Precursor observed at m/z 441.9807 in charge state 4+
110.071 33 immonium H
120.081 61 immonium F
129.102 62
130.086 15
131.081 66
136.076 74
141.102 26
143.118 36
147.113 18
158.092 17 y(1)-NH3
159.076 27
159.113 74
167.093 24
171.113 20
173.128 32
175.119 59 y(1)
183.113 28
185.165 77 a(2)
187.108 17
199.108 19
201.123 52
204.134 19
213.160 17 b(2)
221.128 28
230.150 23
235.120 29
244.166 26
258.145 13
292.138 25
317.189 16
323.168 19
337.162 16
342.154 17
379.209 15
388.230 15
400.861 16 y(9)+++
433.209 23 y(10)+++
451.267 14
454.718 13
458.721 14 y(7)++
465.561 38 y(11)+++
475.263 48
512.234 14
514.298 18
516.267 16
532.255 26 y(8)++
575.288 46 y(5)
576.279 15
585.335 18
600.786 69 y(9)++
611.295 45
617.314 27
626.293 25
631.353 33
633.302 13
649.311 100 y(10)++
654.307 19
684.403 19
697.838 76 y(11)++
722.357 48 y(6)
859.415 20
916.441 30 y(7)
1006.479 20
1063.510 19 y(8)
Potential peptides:
- VLSAPPHFH[+57.0215]FGQTNR, probable, 85%
PTMs: carbamidomethylation on H9 | Intensity explained: 38% | Bonds covered: 9 of 14 | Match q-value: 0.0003 | Protein's organism: Equus caballus | Observed mass: 1763.894 Da

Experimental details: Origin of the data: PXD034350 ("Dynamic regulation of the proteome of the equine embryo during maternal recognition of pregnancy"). The sample under study is from Equus caballus. Recorded for this sample: material: embryo (conceptus). The peptides come from proteins digested with trypsin. Note that the data were acquired on Q Exactive HF with HCD fragmentation.